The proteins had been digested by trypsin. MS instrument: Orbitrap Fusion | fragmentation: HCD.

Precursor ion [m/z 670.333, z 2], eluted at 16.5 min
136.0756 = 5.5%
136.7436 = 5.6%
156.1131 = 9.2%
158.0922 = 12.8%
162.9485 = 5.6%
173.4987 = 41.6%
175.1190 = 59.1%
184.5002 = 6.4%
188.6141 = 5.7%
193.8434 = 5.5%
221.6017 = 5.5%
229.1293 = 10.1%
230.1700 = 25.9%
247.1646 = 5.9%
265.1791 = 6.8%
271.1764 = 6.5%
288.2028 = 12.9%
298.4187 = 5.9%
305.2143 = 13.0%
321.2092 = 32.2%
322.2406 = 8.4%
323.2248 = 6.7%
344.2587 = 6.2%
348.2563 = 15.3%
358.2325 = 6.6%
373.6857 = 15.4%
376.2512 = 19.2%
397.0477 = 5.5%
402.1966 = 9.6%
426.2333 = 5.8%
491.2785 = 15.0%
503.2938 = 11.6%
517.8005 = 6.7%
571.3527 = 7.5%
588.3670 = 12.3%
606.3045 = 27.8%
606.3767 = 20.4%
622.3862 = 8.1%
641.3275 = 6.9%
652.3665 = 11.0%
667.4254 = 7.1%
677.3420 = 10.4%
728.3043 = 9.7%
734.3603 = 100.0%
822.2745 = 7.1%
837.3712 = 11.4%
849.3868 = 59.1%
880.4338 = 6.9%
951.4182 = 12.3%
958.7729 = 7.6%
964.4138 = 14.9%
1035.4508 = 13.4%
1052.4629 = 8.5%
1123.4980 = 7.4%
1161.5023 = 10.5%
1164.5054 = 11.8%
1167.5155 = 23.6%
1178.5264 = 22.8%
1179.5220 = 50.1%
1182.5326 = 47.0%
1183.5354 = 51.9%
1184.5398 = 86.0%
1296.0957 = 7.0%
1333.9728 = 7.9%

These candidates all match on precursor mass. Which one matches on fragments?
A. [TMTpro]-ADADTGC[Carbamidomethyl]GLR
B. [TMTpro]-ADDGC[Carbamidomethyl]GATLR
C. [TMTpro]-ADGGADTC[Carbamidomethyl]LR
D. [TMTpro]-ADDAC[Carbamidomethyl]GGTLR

D ([TMTpro]-ADDAC[Carbamidomethyl]GGTLR).

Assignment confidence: secure
Peak labels: 175.1190 [y1] | 288.2028 [y2] | 503.2938 [y5] | 734.3603 [y7] | 849.3868 [y8] | 964.4138 [y9] | 376.2512 [b1] | 491.2785 [b2] | 606.3045 [b3] | 677.3420 [b4] | 837.3712 [b5] | 951.4182 [b7] | 1052.4629 [b8] | 158.0922 [y1-NH3] | 271.1764 [y2-NH3] | 348.2563 [a1] | 305.2143 [intact tag]